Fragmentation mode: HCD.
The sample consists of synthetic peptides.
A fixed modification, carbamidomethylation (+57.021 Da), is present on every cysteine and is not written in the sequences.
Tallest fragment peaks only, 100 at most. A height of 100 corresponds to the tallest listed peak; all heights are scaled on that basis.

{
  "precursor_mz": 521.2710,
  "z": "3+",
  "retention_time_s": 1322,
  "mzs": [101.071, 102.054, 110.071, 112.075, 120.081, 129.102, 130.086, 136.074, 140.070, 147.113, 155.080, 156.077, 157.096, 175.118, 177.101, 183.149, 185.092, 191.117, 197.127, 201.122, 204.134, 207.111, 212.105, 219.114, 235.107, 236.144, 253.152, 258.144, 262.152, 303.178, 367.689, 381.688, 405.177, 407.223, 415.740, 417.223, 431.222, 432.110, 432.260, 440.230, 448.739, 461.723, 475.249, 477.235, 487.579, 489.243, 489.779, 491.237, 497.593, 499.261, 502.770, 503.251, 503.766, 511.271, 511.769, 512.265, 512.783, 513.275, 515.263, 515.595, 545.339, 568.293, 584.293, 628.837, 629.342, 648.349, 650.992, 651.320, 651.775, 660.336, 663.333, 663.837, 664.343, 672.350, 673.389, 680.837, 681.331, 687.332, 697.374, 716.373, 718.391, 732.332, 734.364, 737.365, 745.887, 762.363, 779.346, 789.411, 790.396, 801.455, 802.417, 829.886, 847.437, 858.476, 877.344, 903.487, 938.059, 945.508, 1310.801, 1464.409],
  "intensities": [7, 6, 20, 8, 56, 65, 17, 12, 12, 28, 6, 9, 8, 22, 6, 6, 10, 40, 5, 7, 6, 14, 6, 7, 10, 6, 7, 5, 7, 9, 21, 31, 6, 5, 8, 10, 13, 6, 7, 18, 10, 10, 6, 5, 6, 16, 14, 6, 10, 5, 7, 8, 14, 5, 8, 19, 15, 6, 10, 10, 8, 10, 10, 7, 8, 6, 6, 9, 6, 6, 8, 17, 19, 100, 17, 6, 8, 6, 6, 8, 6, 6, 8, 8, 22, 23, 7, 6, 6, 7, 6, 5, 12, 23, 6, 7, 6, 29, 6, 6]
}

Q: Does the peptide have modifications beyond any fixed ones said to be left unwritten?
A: The answer is no.

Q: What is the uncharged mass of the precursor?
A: 1560.791 Da, which is the difference m/z − 1.00728 multiplied by 3.

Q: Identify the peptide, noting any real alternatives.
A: AFSQRSGLFQHQR (confidence 0.99)

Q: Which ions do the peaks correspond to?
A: Imm-Q (101.071), Imm-H (110.071), Imm-F (120.081), y1 (175.118), a2 (191.117), y3-NH3^2 (212.105), b2 (219.114), int SGL (258.144), y2 (303.178), b7^2 (367.689), y3 (440.230), b9-NH3^2 (489.243), y12^3 (497.593), precursor-H2O^3 (515.263), precursor-NH3^3 (515.595), y4 (568.293), y10^2 (628.837), y10^2 13C (629.342), y11-H2O^2 (663.333), y11-NH3^2 (663.837), y11-NH3^2 13C (664.343), y11^2 (672.350), b7 (734.364), y12-NH3^2 (737.365), y12^2 (745.887), b8 (847.437)